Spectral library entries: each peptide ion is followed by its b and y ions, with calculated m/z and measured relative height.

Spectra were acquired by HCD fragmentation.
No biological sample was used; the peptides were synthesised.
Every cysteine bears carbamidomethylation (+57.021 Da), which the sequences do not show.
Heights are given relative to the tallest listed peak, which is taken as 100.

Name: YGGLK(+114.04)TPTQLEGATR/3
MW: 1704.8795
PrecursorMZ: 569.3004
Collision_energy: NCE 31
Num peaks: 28
175.119 13 y1
221.092 21 b2
276.167 6 y2
278.114 23 b3
323.680 2 y6++
347.204 5 y3
391.198 9 b4
404.225 77 y4
438.233 3 y8++
466.745 5 b8++
486.759 19 y9++
530.775 7 b9++
533.268 100 y5
537.283 11 y10++
587.317 3 b10++
633.336 17 b5
646.352 85 y6
658.352 16 y11++
714.894 4 y12++
734.383 31 b6
743.405 4 y13++
771.915 9 y14++
774.410 35 y7
875.458 16 y8
932.484 8 b8
972.511 50 y9
1060.542 14 b9
1073.559 16 y10

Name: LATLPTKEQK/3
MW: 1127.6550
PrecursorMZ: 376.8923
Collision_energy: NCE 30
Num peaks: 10
147.113 14 y1
185.128 14 b2
286.176 6 b3
365.708 61 y6++
422.250 9 y7++
508.293 4 y9++
532.309 8 y4
633.357 20 y5
730.409 100 y6
843.493 7 y7

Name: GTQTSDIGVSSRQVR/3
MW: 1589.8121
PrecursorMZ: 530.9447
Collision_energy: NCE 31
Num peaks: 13
159.076 12 b2
175.119 4 y1
287.135 2 b3
366.709 4 y6++
388.183 2 b4
416.243 2 y7++
444.754 32 y8++
501.296 44 y9++
558.810 20 y10++
602.326 57 y11++
652.849 100 y12++
708.857 16 b14++
716.879 36 y13++

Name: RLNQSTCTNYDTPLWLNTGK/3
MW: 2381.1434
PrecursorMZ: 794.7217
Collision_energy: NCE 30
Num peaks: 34
147.113 6 y1
204.134 11 y2
270.192 6 b2
300.167 3 b5++
305.182 15 y3
350.690 4 b6++
384.235 9 b3
419.225 35 y4
464.766 40 y8++
512.294 22 b4
515.290 11 y9++
532.309 42 y5
538.251 5 b9++
599.326 14 b5
619.783 33 b10++
677.296 2 b11++
700.374 43 b6
718.388 49 y6
727.820 12 b12++
831.472 16 y7
860.404 27 b7
925.928 4 b15++
928.525 100 y8
961.452 21 b8
1029.573 27 y9
1075.495 43 b9
1144.600 34 y10
1238.558 8 b10
1307.663 12 y11
1353.585 17 b11
1421.706 4 y12
1454.633 14 b12
1522.754 2 y13
1664.770 2 b14

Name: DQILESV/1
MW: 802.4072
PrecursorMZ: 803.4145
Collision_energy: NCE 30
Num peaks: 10
118.086 3 y1
205.118 9 y2
244.093 63 b2
334.161 5 y3
357.177 100 b3
447.245 15 y4
470.261 52 b4
560.329 11 y5
599.304 51 b5
686.336 32 b6

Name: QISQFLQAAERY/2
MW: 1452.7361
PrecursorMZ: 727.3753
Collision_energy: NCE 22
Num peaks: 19
242.150 72 b2
329.182 17 b3
338.182 28 y2
457.241 11 b4
467.225 33 y3
538.262 56 y4
563.288 11 y9++
604.309 22 b5
606.804 22 y10++
609.299 89 y5
636.838 39 b11++
717.393 17 b6
737.358 100 y6
845.452 11 b7
850.442 72 y7
916.489 6 b8
997.510 50 y8
1125.569 17 y9
1212.601 100 y10

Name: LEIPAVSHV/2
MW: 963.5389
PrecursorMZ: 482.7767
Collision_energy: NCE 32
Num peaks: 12
118.086 2 y1
243.134 100 b2
255.145 22 y2
305.171 32 y6++
342.177 25 y3
356.218 2 b3
361.713 5 y7++
441.246 8 y4
512.283 12 y5
609.336 78 y6
722.420 13 y7
851.462 3 y8

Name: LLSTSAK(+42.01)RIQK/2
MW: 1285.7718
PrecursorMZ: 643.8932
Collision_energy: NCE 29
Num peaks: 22
147.113 16 y1
227.175 37 b2
275.171 7 y2
314.207 8 b3
388.255 4 y3
436.769 8 y7++
450.269 1 b8++
487.293 25 y8++
506.811 2 b9++
530.809 90 y9++
544.357 13 y4
570.840 6 b10++
587.351 41 y10++
714.462 13 y5
785.499 22 y6
872.531 33 y7
899.531 7 b8
973.579 24 y8
1012.615 13 b9
1060.611 100 y9
1140.674 11 b10
1173.695 4 y10

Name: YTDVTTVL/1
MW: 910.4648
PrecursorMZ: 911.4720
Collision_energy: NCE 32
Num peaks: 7
231.170 13 y2
265.118 32 b2
380.145 100 b3
433.266 3 y4
479.214 45 b4
580.261 15 b5
681.309 10 b6

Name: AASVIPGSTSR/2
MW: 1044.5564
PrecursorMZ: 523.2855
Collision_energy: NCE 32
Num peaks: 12
143.081 5 b2
175.119 1 y1
230.114 7 b3
302.656 9 y6++
329.182 12 b4
359.198 2 y7++
442.266 2 b5
507.252 3 y5
604.305 100 y6
717.389 16 y7
816.457 4 y8
903.489 5 y9